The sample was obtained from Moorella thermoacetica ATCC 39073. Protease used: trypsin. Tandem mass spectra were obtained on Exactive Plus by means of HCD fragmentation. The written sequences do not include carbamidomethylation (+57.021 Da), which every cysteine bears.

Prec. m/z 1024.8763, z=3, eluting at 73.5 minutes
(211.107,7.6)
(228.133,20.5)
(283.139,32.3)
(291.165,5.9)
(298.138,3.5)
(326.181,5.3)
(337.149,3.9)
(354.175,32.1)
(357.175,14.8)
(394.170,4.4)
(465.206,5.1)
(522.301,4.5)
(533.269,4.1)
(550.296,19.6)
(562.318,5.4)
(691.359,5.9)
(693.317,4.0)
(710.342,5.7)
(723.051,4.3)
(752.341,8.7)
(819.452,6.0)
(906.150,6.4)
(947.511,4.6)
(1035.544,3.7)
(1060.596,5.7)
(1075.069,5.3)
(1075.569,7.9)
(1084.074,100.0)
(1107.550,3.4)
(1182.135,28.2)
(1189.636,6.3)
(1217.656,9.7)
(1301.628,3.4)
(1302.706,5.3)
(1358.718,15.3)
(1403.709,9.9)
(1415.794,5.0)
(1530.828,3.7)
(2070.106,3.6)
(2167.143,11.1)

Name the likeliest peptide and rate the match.
#1 NLEPGQAPVPPEELADLLELQKEGTISGK (0.99)

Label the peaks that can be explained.
1084.074: y20(2+)
283.139: int(PGQ)
354.175: int(PGQA)
1182.135: y22(2+)
228.133: b2
550.296: int(PGQAPV)
1358.718: y26(2+)
357.175: b3
2167.143: y20
1217.656: y23(2+)
1075.569: y20-17(2+)
211.107: b2-17
906.150: y26(3+)
1189.636: y11
819.452: y8
291.165: y3
691.359: y7
1060.596: y10
710.342: b7
562.318: y6
1075.069: y20-18(2+)
1415.794: y13
947.511: y9
693.317: b7-17
1035.544: y19(2+)
1530.828: y14